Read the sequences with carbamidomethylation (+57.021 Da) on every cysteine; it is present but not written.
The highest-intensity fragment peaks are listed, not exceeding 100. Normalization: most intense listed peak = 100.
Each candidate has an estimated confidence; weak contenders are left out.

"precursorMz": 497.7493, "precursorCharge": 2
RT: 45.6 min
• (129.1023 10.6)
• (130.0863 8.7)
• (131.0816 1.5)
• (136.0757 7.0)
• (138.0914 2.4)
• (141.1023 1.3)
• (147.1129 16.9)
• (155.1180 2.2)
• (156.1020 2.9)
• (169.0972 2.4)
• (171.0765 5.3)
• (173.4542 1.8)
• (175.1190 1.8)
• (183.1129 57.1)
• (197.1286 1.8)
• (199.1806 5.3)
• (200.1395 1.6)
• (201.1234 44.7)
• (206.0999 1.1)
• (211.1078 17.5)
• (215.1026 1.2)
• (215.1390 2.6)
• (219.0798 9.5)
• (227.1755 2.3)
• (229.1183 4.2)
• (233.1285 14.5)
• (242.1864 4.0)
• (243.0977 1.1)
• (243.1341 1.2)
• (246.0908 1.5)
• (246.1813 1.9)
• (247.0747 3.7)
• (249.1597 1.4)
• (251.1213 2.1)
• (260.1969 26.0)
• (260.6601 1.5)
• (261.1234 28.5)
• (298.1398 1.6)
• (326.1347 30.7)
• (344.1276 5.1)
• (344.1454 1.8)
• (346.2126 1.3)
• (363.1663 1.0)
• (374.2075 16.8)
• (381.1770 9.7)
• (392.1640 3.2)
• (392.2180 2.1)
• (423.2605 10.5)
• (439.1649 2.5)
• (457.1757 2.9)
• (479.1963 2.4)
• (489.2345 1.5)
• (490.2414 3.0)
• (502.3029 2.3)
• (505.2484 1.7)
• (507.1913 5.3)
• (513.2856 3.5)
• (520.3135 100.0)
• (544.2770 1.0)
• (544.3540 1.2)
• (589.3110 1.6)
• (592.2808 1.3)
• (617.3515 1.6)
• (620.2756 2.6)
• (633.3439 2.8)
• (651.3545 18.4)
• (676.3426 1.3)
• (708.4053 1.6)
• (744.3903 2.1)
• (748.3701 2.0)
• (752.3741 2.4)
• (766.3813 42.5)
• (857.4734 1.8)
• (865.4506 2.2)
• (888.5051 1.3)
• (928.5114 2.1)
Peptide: EVDMPYLK (99%)
Modifications: none; Elemental formula: C45H71N9O14S; Calculated monoisotopic mass: 993.4841 Da; Error: -0.1 ppm; Share of listed intensity explained: 74%; Bonds covered: 7 of 7; Source protein: DNA-directed RNA polymerase subunit beta (rpoB, A0AA86AJL6); Order not shown by the fragments: none
Peak assignments: y1 at 147.1129, y2 at 260.1969, y3 at 423.2605, y4 at 520.3135, y4++ at 260.6601, y5 at 651.3545, y6 at 766.3813, y7 at 865.4506, b2 at 229.1183, b3 at 344.1454, y1-H2O at 129.1023, y1-NH3 at 130.0863, y2-H2O at 242.1864, y4-H2O at 502.3029, y6-H2O at 748.3701, b2-H2O at 211.1078, b3-H2O at 326.1347, b4-H2O at 457.1757, a2 at 201.1234, parent-NH3++ at 489.2345, internal-VD at 215.1026, internal-DM-CO at 219.0798, internal-PY-CO at 233.1285, internal-DM at 247.0747, internal-PY at 261.1234, internal-DMP at 344.1276, internal-PYL at 374.2075, internal-MPY at 392.1640, internal-MPYL at 505.2484, internal-DMPY at 507.1913, immonium Y at 136.0757

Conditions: Organisms in this study: Sulfurospirillum multivorans and Sulfurospirillum cavolei NBRC 109482. Conditions of this sample: material: cells; extract: crude extract, short SDS gel cleanup. Proteins were cut into peptides with trypsin. Precursors were fragmented using HCD; instrument: Orbitrap Fusion.